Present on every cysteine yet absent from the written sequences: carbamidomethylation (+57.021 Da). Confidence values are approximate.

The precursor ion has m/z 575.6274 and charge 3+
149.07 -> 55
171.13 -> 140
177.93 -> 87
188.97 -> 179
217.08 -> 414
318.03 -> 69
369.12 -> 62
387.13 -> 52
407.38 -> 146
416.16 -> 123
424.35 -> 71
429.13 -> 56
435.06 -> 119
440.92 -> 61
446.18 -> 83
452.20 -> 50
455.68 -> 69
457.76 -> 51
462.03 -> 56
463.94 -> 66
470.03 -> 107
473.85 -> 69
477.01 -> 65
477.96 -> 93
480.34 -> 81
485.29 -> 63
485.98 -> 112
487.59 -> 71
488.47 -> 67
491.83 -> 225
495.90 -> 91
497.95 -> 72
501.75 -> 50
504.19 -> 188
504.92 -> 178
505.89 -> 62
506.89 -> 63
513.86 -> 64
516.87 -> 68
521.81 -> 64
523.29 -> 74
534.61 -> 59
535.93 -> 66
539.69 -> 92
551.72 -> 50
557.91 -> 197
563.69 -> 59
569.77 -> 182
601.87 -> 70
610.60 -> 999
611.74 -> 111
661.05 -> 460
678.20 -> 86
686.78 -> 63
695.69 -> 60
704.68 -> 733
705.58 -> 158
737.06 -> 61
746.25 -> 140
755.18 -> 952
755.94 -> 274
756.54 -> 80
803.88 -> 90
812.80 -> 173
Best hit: TDTSTPDTVRKPGHGR (near certain, 99%)
Formula: C70H117N25O26 | Species: Methylorubrum extorquens | Neutral mass: 1723.860 Da | Order taken from the database: P6-K11, P12-G13, H14-R16
Identified fragments: {"y11^2": 610.60, "y14^2": 755.18, "y13^2": 704.68, "y12^2": 661.05, "b2": 217.08, "precursor-H2O^3": 569.77, "a2": 188.97, "y15^2": 812.80, "y11^3": 407.38, "y13^3": 470.03, "y5": 523.29, "b3": 318.03, "y3": 369.12, "b4-H2O": 387.13}

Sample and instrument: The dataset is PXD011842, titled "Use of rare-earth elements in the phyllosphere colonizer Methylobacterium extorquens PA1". Material from Methylorubrum extorquens PA1 was analysed. Recorded for this sample: strain: PA1; material: bacterial cells. The peptides result from digestion with trypsin. Fragmentation was carried out by HCD, with Orbitrap Fusion as the instrument. Low-resolution MS/MS; allow 0.5 m/z on fragment masses.